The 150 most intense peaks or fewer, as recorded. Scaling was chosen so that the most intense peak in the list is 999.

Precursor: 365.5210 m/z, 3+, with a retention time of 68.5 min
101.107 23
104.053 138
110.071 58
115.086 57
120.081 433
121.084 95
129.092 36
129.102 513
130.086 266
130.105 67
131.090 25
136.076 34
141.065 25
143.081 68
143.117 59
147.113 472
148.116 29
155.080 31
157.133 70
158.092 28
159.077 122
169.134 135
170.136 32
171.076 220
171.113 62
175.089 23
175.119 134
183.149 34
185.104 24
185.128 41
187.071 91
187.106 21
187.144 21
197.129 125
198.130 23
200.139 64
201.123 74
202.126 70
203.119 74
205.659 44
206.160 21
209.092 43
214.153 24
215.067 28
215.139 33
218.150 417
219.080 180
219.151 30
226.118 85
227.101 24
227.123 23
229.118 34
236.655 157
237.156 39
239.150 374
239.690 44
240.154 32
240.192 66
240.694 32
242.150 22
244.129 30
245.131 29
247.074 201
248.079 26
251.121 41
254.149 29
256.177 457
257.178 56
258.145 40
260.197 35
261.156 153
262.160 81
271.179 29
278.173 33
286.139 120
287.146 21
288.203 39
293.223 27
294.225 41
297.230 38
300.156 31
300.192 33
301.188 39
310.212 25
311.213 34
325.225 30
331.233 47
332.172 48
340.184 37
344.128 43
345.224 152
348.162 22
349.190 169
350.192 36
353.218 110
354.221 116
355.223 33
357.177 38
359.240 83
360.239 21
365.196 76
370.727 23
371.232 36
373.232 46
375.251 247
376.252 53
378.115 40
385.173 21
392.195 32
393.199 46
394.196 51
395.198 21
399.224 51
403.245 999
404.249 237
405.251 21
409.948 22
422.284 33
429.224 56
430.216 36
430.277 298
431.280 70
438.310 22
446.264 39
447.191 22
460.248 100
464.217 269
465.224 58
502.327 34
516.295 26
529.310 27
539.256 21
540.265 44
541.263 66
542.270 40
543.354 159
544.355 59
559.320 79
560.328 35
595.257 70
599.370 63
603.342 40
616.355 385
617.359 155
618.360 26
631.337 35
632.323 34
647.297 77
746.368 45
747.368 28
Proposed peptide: VRFPMDMAK, near certain
Modifications: none
Elemental formula: C48H79N13O12S2
Calculated mass: 1093.5413 Da
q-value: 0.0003
From protein: NADP-dependent oxidoreductase domain-containing protein (DPMN_070776, A0A9D4BVX2)
Protein positions: 98-106
Stretches of unproven order: V1-R2
Assigned peaks:
101.11  immonium K
104.05  immonium M
120.08  b2-NH3^2+
129.10  y1-H2O
130.09  y1-NH3
130.11  y1-H2O isotope
131.09  y1-NH3 isotope
147.11  y1
148.12  y1 isotope
200.14  y2-H2O
201.12  y2-NH3
218.15  y2
219.08  MD-CO internal
219.15  y2 isotope
239.15  b2-NH3
240.15  b2-NH3 isotope
245.13  FP internal
247.07  MD internal
248.08  MD internal isotope
256.18  b2
257.18  b2 isotope
344.13  PMD internal
349.19  y3
350.19  y3 isotope
375.25  a3
376.25  a3 isotope
378.12  MDM internal
403.25  b3
404.25  b3 isotope
405.25  b3 2nd isotope
447.19  y4-NH3
464.22  y4
465.22  y4 isotope
595.26  y5
603.34  a5
631.34  b5
746.37  b6
747.37  b6 isotope

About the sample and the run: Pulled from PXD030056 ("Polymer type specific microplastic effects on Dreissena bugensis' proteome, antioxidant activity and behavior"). Biological source: Dreissena rostriformis bugensis. Recorded for this sample: material: digestive gland. Protease used: trypsin. Recorded on Q Exactive HF-X.